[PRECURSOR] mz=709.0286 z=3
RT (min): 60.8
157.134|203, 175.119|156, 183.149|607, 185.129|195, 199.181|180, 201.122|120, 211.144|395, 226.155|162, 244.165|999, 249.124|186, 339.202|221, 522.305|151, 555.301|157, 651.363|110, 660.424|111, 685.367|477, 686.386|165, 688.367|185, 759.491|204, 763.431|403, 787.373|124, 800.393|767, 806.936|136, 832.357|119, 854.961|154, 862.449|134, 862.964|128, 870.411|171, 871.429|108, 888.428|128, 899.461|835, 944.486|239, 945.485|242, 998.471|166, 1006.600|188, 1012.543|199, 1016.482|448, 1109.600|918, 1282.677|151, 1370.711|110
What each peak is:
mz,ion
175.119,y1 +R
522.305,y4 +YAL
685.367,y5 +Y
800.393,y6 +D
899.461,y7 +V
1012.543,y8 +L
1109.600,y9 +P
555.301,y9^2
185.129,b2 +LA
787.373,b7
888.428,b8 +T
1016.482,b9 +Q
870.411,b8-18
998.471,b9-18
157.134,a2
244.165,a3
183.149,int PL-28
211.144,int PL
339.202,int QPL
ID: LASYHSQTQPLVDYYALR - 0.99
Mods: none
Molecular formula: C97H145N25O29
Monoisotopic mass: 2124.0640 Da
Precursor error: -0.0 ppm
Share of listed intensity explained: 67%
Backbone bonds with an ion: 10 of 17
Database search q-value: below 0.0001
Source protein: Adenylate kinase (100123971, A0A7M7GCY1)
Observed mass: 2124.064 Da
Order not fixed by the main ion series: L1-A2, S3-Q7, Y15-L17

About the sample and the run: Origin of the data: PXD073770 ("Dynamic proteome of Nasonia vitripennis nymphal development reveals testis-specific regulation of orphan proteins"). Source organism: Nasonia vitripennis. Protein digestion was performed with trypsin. The mass spectrometer used for acquisition was Q Exactive HF.